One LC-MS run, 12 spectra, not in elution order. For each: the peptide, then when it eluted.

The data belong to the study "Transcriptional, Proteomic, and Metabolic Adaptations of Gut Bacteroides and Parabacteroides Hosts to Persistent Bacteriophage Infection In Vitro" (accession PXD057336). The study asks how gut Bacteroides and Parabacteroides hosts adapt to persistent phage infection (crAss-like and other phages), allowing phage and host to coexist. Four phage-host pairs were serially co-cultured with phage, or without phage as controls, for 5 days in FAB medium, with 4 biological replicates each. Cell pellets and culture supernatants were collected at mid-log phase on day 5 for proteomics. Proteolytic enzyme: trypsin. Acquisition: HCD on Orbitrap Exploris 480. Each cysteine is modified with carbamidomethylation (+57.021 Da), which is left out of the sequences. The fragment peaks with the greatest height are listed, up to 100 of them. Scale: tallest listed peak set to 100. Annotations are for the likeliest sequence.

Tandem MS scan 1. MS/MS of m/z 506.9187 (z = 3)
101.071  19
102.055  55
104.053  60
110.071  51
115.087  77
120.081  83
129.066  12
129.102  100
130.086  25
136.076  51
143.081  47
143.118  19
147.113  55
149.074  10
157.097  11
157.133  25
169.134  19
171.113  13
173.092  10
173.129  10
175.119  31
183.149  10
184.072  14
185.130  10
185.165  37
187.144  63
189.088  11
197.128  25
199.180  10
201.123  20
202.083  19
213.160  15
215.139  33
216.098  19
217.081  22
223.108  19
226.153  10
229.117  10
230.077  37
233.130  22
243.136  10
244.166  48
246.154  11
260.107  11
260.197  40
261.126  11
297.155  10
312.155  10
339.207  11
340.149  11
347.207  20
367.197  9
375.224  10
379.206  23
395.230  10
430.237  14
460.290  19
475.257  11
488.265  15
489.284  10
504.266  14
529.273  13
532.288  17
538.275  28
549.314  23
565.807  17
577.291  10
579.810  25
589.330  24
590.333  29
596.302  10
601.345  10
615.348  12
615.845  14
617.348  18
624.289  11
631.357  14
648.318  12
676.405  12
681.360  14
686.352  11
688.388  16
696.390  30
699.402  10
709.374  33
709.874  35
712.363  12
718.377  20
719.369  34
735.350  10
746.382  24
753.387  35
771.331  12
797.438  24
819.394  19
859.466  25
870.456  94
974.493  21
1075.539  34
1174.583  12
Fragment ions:
110.07,immonium H
120.08,immonium F
129.10,y1-H2O
130.09,y1-NH3
147.11,y1
202.08,a2
230.08,b2
395.23,y3
430.24,y7++
529.27,y9-H2O++
532.29,y4
538.28,y9++
631.36,y5
746.38,y6
859.47,y7
974.49,y8
1075.54,y9
Assignment: NDTITDLDVHTFK
Match probability: 99%
Other candidates: none close
Probably mixed in: HKIIGTFEEITAR [z=3] - y1 175.12, y2 246.15, y3 347.21, y4 460.29, y5 589.33, y6 718.38
Retention time: 63.2 min

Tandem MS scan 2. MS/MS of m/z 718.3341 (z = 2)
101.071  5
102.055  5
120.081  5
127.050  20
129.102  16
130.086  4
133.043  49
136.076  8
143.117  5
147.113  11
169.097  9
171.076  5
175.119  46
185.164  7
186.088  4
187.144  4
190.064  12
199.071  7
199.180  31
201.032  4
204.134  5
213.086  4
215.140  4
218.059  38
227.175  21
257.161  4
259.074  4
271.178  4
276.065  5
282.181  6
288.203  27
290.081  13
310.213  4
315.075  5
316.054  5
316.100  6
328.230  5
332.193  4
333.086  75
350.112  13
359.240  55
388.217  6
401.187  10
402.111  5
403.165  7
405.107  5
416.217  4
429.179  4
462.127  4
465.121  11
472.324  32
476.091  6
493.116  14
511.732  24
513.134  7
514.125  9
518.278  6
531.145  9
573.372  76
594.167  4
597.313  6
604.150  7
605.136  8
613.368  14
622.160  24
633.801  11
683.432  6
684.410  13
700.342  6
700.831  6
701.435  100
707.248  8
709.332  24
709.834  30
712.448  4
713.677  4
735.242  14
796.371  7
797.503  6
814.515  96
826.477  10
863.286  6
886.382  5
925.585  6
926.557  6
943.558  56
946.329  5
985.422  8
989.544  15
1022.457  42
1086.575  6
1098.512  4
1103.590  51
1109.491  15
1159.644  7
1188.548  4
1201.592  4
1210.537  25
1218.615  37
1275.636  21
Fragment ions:
101.07,immonium Q
102.06,immonium E
133.04,a1
175.12,y1
187.14,internal TL-CO
190.06,a2
215.14,internal TL
218.06,b2
271.18,y2-NH3
276.07,internal DC
288.20,y2
290.08,internal CE
315.08,b3-H2O
333.09,b3
359.24,y3
403.17,internal CEL
405.11,internal DCE
462.13,internal GDCE
465.12,a4
472.32,y4
493.12,b4
573.37,y5
594.17,a5
604.15,b5-H2O
622.16,b5
684.41,y6-NH3
701.44,y6
707.25,a6
709.33,parent-H2O++
709.83,parent-H2O++ M+1
735.24,b6
814.52,y7
943.56,y8
1103.59,y9
1201.59,y10-NH3
1218.62,y10
1275.64,y11
Assignment: CGDCELQTLALR
Match probability: 99%
Other candidates: none close
Probably mixed in: LLTSPEYDWQGK [z=2] - y1 147.11, y2 204.13, b2 227.18, y3 332.19, y8 1022.46, y9 1109.49, y10 1210.54
Retention time: 67.9 min

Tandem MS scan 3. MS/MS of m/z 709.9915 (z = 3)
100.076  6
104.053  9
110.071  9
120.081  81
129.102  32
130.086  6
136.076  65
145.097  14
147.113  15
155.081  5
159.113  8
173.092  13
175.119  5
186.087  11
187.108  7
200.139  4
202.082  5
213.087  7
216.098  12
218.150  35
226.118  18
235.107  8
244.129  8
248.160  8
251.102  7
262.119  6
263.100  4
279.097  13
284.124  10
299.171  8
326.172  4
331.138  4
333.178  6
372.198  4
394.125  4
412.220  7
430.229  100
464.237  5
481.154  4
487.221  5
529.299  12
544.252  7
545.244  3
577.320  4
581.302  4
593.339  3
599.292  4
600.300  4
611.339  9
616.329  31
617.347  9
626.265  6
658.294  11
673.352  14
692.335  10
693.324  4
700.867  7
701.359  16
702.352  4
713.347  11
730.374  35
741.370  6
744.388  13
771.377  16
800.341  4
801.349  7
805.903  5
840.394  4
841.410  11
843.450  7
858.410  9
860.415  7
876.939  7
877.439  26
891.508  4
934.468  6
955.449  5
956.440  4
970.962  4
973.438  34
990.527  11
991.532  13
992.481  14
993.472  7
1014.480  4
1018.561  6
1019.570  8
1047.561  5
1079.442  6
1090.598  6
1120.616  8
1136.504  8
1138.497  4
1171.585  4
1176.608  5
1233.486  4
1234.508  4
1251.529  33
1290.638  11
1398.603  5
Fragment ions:
110.07,immonium H
120.08,immonium F
129.10,y1-H2O
130.09,y1-NH3
136.08,immonium Y
145.10,a2
147.11,y1
155.08,b2-H2O
159.11,internal SV-CO
173.09,b2
187.11,internal SV
200.14,y2-H2O
202.08,internal NS
213.09,internal PD
218.15,y2
226.12,b3-H2O
235.11,internal AY
244.13,b3
251.10,internal DY-CO
262.12,internal FN
279.10,internal DY
284.12,internal PDA
333.18,y3
394.13,internal DYD
412.22,y4-H2O
430.23,y4
481.15,internal SDYD
487.22,b9++
529.30,y5
544.25,b5
616.33,y6
626.27,b11++
658.29,b6
713.35,y7-NH3
730.37,y7
771.38,b7
800.34,b14++
840.39,b8-H2O
858.41,b8
860.42,y8-NH3
877.44,y8
973.44,b9
1136.50,b10
1138.50,y10-NH3
1234.51,b11-NH3
1251.53,b11
1398.60,b12
Assignment: ATAYHNLSDYDFNSVPDAK
Match probability: 99%
Other candidates: none close
Retention time: 62.8 min

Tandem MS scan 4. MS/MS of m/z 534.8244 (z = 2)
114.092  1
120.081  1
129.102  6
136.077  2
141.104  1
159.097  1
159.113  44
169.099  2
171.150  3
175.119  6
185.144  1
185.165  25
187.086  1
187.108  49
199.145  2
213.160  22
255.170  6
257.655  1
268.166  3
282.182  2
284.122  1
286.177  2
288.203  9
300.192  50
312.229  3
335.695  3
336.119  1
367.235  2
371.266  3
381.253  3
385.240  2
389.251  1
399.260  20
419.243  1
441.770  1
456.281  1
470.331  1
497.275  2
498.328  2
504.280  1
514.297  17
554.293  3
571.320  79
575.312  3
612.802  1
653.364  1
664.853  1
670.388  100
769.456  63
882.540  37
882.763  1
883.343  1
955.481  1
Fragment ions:
159.11,a2
169.10,b2-H2O
171.15,internal VV-CO
175.12,y1
185.17,internal VI-CO
187.11,b2
199.15,internal VV
213.16,internal VI
282.18,b3-H2O
284.12,internal GPE
288.20,y2
300.19,b3
312.23,internal VIV
335.70,y6++
371.27,a4
381.25,b4-H2O
399.26,b4
441.77,y8++
470.33,a5
497.28,y4-NH3
498.33,b5
514.30,y4
554.29,y5-NH3
571.32,y5
653.36,y6-NH3
670.39,y6
769.46,y7
882.54,y8
Assignment: SVIVVGPELR
Match probability: 99%
Other candidates: none close
Retention time: 67.7 min

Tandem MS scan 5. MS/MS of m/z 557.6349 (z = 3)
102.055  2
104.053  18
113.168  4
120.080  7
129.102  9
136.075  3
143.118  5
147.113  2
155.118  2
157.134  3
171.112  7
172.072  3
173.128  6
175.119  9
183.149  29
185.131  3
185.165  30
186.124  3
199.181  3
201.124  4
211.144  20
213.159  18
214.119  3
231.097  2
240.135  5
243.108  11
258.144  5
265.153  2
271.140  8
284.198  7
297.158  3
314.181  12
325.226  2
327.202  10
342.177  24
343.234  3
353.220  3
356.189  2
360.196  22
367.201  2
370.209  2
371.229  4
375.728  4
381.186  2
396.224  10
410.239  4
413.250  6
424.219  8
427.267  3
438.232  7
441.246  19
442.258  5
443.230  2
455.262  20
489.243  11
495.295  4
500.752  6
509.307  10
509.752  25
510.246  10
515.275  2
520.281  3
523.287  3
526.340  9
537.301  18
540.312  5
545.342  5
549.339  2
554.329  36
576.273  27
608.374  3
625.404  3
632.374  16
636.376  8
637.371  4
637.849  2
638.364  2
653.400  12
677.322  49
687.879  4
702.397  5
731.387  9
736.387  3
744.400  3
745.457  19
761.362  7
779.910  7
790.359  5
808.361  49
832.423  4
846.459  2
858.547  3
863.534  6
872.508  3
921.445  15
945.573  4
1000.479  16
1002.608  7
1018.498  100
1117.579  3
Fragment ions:
102.06,immonium E
104.05,immonium M
172.07,internal GN
175.12,y1
183.15,internal PL-CO
185.17,a2
186.12,internal NV-CO
211.14,internal PL
213.16,b2
214.12,internal NV
243.11,internal AGN
271.14,internal GNV
284.20,b3
342.18,internal VAGN
360.20,y3
370.21,internal GNVV
410.24,internal NVVP
427.27,a5
438.23,b5-NH3
443.23,internal PLMT
455.26,b5
489.24,y4
500.75,y9-H2O++
509.75,y9++
537.30,b6-NH3
554.33,b6
576.27,y5
625.40,a7
636.38,b7-NH3
653.40,b7
677.32,y6
808.36,y7
863.53,b9
921.45,y8
1000.48,y9-H2O
1018.50,y9
Assignment: IVAGNVVPLMTSEGQR
Match probability: 99%
Other candidates: none close
Probably mixed in: IGSILSGSIIR [z=2] - b2 171.11, b3 258.14, b4 371.23, y5 545.34, y6 632.37, y7 745.46, y9 945.57
Retention time: 75.4 min

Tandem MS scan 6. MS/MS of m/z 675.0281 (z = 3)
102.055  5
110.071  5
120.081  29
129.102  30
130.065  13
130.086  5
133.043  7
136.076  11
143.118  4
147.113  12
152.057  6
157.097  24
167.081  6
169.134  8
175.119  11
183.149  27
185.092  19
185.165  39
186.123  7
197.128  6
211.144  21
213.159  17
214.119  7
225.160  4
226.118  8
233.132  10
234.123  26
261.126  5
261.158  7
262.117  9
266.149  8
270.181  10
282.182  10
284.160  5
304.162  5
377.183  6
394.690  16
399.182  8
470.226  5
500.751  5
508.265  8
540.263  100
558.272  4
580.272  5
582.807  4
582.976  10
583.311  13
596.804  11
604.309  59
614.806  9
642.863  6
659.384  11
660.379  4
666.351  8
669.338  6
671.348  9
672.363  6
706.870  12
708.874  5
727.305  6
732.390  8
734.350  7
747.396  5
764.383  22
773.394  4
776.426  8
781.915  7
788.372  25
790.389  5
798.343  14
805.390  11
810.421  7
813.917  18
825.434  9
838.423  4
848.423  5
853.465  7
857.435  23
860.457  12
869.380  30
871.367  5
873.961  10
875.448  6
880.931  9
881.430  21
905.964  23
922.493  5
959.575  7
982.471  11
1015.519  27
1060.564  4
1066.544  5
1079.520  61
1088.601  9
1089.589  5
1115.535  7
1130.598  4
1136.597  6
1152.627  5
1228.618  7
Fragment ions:
110.07,immonium H
175.12,y1
185.17,a2
186.12,y3-H2O++
213.16,b2
266.15,internal VPS-H2O
284.16,internal VPS
470.23,internal PSVDA
500.75,y9++
558.27,y10++
582.81,y11-CH4SO++
583.31,internal PSVDAL
604.31,y17+++
614.81,y11++
659.38,y6
671.35,y12++
706.87,y13++
764.38,y14++
781.92,y15-CH4SO++
813.92,y15++
825.43,y16-CH4SO++
848.42,y16-H2O++
853.47,y8
857.44,y16++
873.96,y17-CH4SO++
905.96,y17++
1115.54,y10
1228.62,y11
Assignment: LVPSVDALLDM(ox)GHGVNLTR
Match probability: 99%
Other candidates: none close
Retention time: 88.0 min

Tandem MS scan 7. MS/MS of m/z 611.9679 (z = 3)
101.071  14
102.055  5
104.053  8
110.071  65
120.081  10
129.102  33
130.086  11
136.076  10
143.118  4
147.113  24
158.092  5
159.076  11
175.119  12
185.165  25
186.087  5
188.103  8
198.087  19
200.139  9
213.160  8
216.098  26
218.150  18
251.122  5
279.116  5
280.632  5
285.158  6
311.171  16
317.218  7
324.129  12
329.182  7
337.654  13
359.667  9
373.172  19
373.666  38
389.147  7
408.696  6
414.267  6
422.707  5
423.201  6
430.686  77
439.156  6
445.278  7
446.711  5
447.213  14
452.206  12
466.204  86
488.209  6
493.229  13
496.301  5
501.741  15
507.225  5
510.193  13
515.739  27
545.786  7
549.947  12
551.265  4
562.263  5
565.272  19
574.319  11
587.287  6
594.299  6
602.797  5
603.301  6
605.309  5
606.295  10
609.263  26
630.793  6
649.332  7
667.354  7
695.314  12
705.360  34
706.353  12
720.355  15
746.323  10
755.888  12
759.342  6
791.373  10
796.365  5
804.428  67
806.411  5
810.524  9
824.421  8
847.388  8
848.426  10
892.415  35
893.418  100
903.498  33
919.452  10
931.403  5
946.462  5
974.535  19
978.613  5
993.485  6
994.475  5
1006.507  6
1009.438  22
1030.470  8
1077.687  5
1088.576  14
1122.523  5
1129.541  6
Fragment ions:
101.07,immonium Q
102.06,immonium E
104.05,immonium M
110.07,immonium H
129.10,y1-H2O
130.09,y1-NH3
147.11,y1
158.09,internal NA-CO
159.08,a2
186.09,internal NA
200.14,y2-H2O
218.15,y2
285.16,internal NAV
317.22,y3
324.13,b3
373.67,b7++
389.15,internal MEQ
423.20,internal HDAV
430.69,b8++
439.16,b4
445.28,y4
466.20,b9++
507.23,b10-NH3++
510.19,b5
515.74,b10++
549.95,y15+++
565.27,b11++
574.32,y5
606.30,parent-NH3+++
609.26,b6
630.79,b12++
695.31,b13++
705.36,y6
746.32,b7
755.89,y14++
759.34,b14++
804.43,y7
824.42,y15++
903.50,y8
931.40,b9
974.54,y9
1030.47,b10
1088.58,y10
1129.54,b11
Assignment: DAHDAVHNAVVMEQVAK
Match probability: 99%
Other candidates: none close
Retention time: 51.5 min

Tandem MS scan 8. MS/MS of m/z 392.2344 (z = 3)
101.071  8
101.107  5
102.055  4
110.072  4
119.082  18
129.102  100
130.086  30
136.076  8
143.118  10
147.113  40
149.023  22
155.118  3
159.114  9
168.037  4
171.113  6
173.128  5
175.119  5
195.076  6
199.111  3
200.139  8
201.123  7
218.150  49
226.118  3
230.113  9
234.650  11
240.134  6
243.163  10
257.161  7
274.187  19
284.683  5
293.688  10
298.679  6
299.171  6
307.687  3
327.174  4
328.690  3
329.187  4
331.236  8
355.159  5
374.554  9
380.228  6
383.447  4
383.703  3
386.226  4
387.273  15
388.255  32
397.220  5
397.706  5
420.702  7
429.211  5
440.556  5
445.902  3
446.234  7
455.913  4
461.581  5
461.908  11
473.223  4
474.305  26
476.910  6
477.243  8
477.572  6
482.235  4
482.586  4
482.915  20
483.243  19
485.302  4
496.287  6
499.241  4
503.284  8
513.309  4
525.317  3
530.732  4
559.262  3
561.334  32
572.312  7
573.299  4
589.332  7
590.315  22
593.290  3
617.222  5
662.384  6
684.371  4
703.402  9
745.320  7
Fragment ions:
101.11,a1
102.06,immonium E
175.12,y1
199.11,b3-NH3++
257.16,b4++
274.19,y2
298.68,b5-H2O++
299.17,b5-NH3++
307.69,b5++
386.23,parent-H2O+++
387.27,y3
397.22,b3-NH3
474.31,y4
496.29,b4-NH3
513.31,b4
561.33,y5
662.38,y6
684.37,b6-NH3
Assignment: KREVTSSIVR
Match probability: 99%
Other candidates: none close
Retention time: 35.8 min

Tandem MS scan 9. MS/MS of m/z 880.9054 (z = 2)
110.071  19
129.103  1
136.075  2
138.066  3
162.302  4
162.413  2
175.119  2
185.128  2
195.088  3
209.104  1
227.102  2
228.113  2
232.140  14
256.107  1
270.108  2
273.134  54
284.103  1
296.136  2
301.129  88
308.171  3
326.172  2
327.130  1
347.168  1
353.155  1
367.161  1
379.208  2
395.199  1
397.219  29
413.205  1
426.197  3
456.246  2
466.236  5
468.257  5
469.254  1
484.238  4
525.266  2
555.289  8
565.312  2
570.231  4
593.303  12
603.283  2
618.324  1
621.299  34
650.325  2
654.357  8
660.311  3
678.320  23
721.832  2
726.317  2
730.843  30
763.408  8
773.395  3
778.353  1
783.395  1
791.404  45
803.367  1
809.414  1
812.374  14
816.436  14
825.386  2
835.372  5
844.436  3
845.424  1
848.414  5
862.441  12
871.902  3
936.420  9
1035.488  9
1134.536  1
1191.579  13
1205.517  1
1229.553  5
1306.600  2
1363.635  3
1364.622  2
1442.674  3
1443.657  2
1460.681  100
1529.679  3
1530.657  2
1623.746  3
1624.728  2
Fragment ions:
110.07,immonium H
136.08,immonium Y
175.12,y1
232.14,y2
270.11,internal PGD
273.13,a2
301.13,b2
327.13,internal PGDG
347.17,y3
426.20,internal PGDGV
525.27,internal PGDGVV
570.23,b5
618.32,y6
721.83,y15-H2O++
726.32,b7
730.84,y15++
778.35,y7
803.37,y16-H2O++
812.37,y16++
825.39,b8
835.37,y8
871.90,parent-H2O++
936.42,y9
1035.49,y10
1191.58,y12
1306.60,y13
1363.64,y14
1442.67,y15-H2O
1443.66,y15-NH3
1460.68,y15
1529.68,b15
1623.75,y16
Assignment: HYPGDGVVTGCGTIDGR
Match probability: 99%
Other candidates: none close
Retention time: 52.2 min

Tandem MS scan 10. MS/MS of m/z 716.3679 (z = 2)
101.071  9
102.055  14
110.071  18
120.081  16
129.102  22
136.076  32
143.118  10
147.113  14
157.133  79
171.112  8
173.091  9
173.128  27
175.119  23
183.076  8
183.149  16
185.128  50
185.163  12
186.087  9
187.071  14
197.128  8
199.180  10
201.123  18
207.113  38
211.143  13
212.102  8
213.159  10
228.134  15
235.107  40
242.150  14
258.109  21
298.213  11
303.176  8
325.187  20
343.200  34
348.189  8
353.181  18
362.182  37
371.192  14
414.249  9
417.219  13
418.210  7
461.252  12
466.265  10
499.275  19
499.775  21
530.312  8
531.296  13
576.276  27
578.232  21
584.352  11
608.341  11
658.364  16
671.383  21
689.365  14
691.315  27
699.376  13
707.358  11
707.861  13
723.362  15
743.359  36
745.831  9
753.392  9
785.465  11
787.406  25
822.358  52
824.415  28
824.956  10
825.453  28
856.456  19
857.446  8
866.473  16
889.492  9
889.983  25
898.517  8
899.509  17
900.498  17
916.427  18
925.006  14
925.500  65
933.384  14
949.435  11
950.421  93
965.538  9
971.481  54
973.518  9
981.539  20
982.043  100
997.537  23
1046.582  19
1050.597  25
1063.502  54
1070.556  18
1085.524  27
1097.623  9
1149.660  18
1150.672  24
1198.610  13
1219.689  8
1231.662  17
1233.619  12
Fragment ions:
101.07,immonium Q
102.06,immonium E
110.07,immonium H
175.12,y1
197.13,a2
207.11,b2-H2O
362.18,b3
418.21,y3
461.25,b4
531.30,y4
576.28,b5
689.37,b6
707.36,parent-H2O++
707.86,parent-NH3++
743.36,y6
856.46,y7
971.48,y8
1070.56,y9
Assignment: (pyro)-QIHVDLPDLNER
Match probability: 99%
Other candidates: none close
Probably mixed in: AILAEIRPADVPLEQLNQR [z=3] - b2 185.13, b3 298.21, y2 303.18, y3 417.22, y5 658.36, y6 787.41, y7 900.50, b10 1050.60, b11 1149.66
Retention time: 87.4 min

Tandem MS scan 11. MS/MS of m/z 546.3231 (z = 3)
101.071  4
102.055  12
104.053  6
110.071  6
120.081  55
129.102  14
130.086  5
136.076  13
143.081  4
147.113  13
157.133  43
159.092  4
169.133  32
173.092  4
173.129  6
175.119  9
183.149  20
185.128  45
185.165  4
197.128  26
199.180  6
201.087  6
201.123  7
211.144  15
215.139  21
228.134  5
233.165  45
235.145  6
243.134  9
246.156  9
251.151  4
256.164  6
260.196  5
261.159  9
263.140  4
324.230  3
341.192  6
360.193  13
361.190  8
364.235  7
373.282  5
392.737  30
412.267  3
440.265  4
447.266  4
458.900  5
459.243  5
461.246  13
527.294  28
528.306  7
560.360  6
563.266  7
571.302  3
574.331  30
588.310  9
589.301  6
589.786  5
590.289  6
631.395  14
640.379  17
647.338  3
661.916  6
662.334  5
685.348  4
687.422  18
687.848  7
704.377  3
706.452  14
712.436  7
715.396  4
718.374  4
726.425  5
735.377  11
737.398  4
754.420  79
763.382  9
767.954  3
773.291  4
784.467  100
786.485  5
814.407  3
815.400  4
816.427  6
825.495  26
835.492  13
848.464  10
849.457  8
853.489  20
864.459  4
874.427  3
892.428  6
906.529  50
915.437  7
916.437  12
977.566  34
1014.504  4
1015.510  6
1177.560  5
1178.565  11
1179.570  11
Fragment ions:
175.12,y1
246.16,y2
324.23,internal PLI
392.74,y7++
412.27,b4
461.25,y4
527.29,b5
574.33,y5
640.38,b6
726.43,a7
737.40,b7-NH3
754.42,b7
784.47,y7
825.50,a8
853.49,b8
Assignment: RAAIDLNVPLITNAR
Match probability: 99%
Other candidates: none close
Probably mixed in: IAAESFVLLK [z=2] - y1 147.11, b2 185.13, b3 256.16, y2 260.20, y3 373.28, y6 706.45, b7 718.37, y7 835.49, y8 906.53, y9 977.57
Retention time: 79.7 min

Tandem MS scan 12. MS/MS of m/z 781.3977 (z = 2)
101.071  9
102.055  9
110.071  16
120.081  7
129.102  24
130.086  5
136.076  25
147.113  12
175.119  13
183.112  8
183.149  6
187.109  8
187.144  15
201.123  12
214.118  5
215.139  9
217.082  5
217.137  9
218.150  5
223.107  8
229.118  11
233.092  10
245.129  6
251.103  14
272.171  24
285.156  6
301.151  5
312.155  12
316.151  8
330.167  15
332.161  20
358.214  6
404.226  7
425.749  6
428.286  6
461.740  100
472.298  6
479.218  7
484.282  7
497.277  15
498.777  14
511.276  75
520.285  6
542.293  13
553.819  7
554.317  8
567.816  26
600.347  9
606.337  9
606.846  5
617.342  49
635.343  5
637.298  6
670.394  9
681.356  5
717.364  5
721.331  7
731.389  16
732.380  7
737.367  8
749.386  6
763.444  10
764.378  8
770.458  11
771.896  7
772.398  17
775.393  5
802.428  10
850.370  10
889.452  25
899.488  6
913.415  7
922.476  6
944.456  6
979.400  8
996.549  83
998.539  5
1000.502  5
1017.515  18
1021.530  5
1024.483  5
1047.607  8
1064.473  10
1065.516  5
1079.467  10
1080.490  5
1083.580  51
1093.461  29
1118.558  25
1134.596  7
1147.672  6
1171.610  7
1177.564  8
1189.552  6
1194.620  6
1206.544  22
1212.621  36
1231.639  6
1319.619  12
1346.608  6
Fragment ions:
102.06,immonium E
136.08,immonium Y
175.12,y1
223.11,a2
233.09,b2-H2O
251.10,b2
272.17,y2
285.16,internal GLN
316.15,internal SVE
332.16,b3-H2O
479.22,b4
498.78,y9++
542.29,y10++
600.35,y5
770.46,y7
772.40,parent-H2O++
899.49,y8
996.55,y9
1083.58,y10
1194.62,y11-H2O
1212.62,y11
Assignment: YSVESPEGLNTIPR
Match probability: 99%
Other candidates: none close
Retention time: 66.9 min